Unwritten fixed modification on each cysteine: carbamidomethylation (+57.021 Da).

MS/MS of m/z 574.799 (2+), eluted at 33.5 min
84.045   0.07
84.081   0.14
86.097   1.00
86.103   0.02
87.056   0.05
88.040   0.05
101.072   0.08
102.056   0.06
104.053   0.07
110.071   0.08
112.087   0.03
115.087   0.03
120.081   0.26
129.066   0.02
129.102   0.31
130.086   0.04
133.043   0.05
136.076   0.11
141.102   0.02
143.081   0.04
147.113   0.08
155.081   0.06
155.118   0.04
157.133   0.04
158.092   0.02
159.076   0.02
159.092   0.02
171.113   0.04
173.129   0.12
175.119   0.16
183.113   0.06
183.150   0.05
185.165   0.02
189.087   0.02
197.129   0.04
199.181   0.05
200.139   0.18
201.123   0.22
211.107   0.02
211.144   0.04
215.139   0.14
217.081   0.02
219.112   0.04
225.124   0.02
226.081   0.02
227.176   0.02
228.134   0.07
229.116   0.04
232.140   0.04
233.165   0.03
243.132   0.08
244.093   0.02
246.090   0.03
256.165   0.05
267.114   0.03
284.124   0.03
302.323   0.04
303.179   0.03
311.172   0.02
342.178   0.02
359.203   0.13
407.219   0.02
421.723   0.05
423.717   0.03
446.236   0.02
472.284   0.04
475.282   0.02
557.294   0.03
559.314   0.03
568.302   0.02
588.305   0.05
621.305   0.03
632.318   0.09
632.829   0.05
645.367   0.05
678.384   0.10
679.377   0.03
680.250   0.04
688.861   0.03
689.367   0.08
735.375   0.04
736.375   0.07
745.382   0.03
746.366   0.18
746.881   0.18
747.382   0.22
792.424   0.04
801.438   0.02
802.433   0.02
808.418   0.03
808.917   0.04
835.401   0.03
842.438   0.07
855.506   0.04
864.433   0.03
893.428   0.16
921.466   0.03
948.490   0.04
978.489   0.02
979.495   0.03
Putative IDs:
1) AAIFNCIPSR [confident, 99%]
Elemental formula: C50H81N15O14S
Theoretical neutral mass: 1147.5808 Da
Share of listed intensity explained: 33%
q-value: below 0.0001
Order not shown by the fragments: P8-S9
Peak annotations:
175.119 y1
359.203 y3
472.284 y4
632.318 y5
746.366 y6
893.428 y7
143.081 b2
256.165 b3
158.092 y1-NH3
342.178 y3-NH3
115.087 a2
86.097 imm L/I
87.056 imm N
112.087 imm R-NH3
120.081 imm F
133.043 imm C(cam)

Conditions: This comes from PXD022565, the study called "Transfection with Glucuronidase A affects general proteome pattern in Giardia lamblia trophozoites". Organism(s): Giardia duodenalis assemblage B. Trophozoite pellets lysed in 8 M urea, reduced, alkylated, acetone precipitated, trypsin digested; 500 ng injected in triplicate on EASY-nLC 1000 C18 60 min gradient, Q Exactive HF, top-15 data-dependent acquisition. Sample conditions: strain: WBC6; material: trophozoites; genotype: wild type (untransfected); medium: modified TYI-S-33. For digestion, trypsin was used. Instrument: Q Exactive HF; fragmentation: HCD.